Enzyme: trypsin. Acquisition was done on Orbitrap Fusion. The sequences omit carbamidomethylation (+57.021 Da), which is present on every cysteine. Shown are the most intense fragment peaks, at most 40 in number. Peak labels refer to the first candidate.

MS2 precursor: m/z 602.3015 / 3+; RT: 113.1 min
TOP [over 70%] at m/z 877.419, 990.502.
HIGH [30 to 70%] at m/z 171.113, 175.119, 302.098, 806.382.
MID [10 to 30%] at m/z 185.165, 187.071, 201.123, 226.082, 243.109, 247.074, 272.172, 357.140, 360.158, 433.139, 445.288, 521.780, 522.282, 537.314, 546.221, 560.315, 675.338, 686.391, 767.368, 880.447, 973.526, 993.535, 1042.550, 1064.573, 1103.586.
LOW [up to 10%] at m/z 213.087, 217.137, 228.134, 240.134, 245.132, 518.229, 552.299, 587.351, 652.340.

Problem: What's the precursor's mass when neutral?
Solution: It is 1803.883 Da, since (m/z − 1.00728) × 3 gives that value.

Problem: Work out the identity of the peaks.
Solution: 171.113 b2; 175.119 y1; 187.071 GE internal; 217.137 ML-CO internal; 245.132 ML internal; 247.074 DM internal; 302.098 GED internal; 360.158 DML internal; 433.139 GEDM internal; 445.288 y4; 552.299 y10++; 560.315 y5; 675.338 y6; 806.382 y7; 877.419 y8; 990.502 y9; 1103.586 y10

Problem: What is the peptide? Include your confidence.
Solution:
- GLVGEDMLLAMDDAAKR (confidence 99%)
Looks chimeric with: NQLGSLQALLDDYKAR, 3+, precursor 602.32. Ions: 243.109 b2; 537.314 y4; 652.340 y5; 767.368 y6; 880.447 y7; 993.535 y8; 1064.573 y9